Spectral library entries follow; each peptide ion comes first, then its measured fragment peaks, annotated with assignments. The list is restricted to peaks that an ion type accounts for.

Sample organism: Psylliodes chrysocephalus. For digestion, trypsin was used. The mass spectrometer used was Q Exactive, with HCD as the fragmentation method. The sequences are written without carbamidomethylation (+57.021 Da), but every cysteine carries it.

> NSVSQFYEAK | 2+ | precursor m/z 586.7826
872.415:100.0% y7
202.082:67.2% b2
120.081:65.0% imm(F)
129.102:56.7% y1-18
147.113:56.2% y1
174.087:45.3% a2
283.140:41.5% b3-18
301.151:34.2% b3
657.324:31.2% y5
218.150:30.6% y2
971.485:30.0% y8
510.256:29.7% y4
84.081:26.7% imm(K-17)
136.076:23.1% imm(Y)
130.086:21.1% y1-17
184.071:18.2% b2-18
87.056:15.5% a1
101.072:14.3% imm(Q)
284.125:12.4% b3-17
329.182:11.8% y3-18
Match probability: 99%

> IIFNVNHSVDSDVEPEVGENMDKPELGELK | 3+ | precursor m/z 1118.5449
892.941:100.0% y16^2
1569.755:95.6% b14
1459.712:46.7% y13
785.443:46.3% y7
1784.881:33.2% y16
1112.866:32.4% precursor-17^3
1341.639:29.5% b12
1440.713:27.5% b13
671.325:25.2% b12^2
779.891:23.6% y14^2
260.197:20.2% y2
913.544:19.7% y8
730.359:17.5% y13^2
1139.583:17.0% b10
1043.163:16.8% y28^3
1384.155:14.4% y25^2
1441.698:14.4% y13-18
1273.643:13.9% y11
559.349:13.1% y5
326.171:12.8% internal-VEP
446.261:11.8% y4
957.457:11.5% y17^2
838.460:11.1% b7
948.462:11.0% y17-18^2
1258.595:11.0% y23^2
1028.573:10.9% y9
1795.859:10.4% b16
1159.601:10.4% y10
1558.780:10.1% y14
1024.557:10.0% b9
1327.120:9.4% y24^2
637.326:8.9% y11^2
1112.539:8.8% precursor-18^3
884.431:8.3% y16-17^2
1895.921:8.2% y17-18
925.489:7.9% b8
1108.021:7.9% y20^2
488.291:7.4% b4
1402.696:6.8% y12
512.235:6.5% internal-PEVGE
457.272:6.4% y8^2
1165.549:6.2% y21^2
1007.000:6.1% y18^2
883.930:5.9% y16-18^2
1547.709:5.8% b28^2
Match probability: 99%